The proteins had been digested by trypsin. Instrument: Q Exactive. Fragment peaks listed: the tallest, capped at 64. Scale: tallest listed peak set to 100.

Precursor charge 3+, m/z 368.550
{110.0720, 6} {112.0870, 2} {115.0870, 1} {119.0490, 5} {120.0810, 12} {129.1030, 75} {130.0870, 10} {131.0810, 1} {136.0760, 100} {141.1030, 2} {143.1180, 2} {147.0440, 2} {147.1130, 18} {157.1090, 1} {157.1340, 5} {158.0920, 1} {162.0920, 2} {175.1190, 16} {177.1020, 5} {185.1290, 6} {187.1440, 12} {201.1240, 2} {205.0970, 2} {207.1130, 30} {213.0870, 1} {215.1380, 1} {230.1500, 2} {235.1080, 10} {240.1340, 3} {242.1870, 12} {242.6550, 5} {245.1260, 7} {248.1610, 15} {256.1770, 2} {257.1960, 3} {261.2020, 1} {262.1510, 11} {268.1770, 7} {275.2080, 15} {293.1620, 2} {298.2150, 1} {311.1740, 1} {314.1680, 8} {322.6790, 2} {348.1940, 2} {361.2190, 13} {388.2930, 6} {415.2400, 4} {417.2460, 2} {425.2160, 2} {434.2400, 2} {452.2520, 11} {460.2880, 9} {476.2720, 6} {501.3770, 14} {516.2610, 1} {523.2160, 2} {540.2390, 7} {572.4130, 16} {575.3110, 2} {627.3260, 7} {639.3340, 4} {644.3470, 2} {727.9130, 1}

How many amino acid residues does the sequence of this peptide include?
9 residues in total.

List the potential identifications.
KRFPDVVSR (99%)

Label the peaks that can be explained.
175.1190: y1+ | 262.1510: y2+ | 361.2190: y3+ | 460.2880: y4+ | 575.3110: y5+ | 644.3470: b5+ | 322.6790: b5++ | 157.1090: y1-H2O+ | 158.0920: y1-NH3+ | 245.1260: y2-NH3+ | 268.1770: b2-NH3+ | 415.2400: b3-NH3+ | 627.3260: b5-NH3+ | 314.1680: b5-NH3++ | 112.0870: imm R-NH3 | 120.0810: imm F

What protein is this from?
MICOS complex subunit mic60 (mic60, Q7SFD8), residues 179 to 187.

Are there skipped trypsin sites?
Total missed: 2 (after K1 and R2).